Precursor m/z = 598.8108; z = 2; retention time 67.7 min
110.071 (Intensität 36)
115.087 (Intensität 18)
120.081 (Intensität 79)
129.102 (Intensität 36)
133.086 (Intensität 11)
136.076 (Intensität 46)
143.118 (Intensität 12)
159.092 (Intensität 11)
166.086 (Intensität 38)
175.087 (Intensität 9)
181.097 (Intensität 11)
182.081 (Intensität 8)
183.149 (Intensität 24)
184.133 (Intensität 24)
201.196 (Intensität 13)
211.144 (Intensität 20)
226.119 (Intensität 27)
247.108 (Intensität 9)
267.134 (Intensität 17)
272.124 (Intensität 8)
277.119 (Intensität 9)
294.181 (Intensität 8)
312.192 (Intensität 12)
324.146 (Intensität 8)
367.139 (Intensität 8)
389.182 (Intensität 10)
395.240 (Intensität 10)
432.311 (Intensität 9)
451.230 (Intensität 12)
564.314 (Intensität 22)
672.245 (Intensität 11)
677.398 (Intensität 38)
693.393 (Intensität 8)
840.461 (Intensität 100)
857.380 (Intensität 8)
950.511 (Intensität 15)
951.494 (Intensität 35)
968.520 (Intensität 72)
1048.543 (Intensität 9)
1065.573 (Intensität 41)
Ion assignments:
166.086 → y1 +F
451.230 → y3 +RE
564.314 → y4 +L
677.398 → y5 +I
840.461 → y6 +Y
968.520 → y7 +Q
1065.573 → y8 +P
277.119 → y2-H2O
950.511 → y7-H2O
951.494 → y7-NH3
1048.543 → y8-NH3
226.119 → internal PQ
389.182 → internal PQY
120.081 → Imm-F
136.076 → Imm-Y
Sequence: MPQYILREF
Chance of being right: 0.99
Competing matches: none
Chemical formula: C56H85N13O14S
Calculated monoisotopic mass: 1195.6060 Da
Mass error: +0.9 ppm
Cleavages seen: 7 of 8

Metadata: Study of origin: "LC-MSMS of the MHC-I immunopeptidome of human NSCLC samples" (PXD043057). The sample originates from Homo sapiens. Sample conditions: material: lung tumor tissue; clinical group: non-small cell lung carcinoma; extract: MHC class I immunoprecipitation (W6/32), eluted peptides. There was no protease digestion in this experiment. The instrument in this experiment was orbitrap.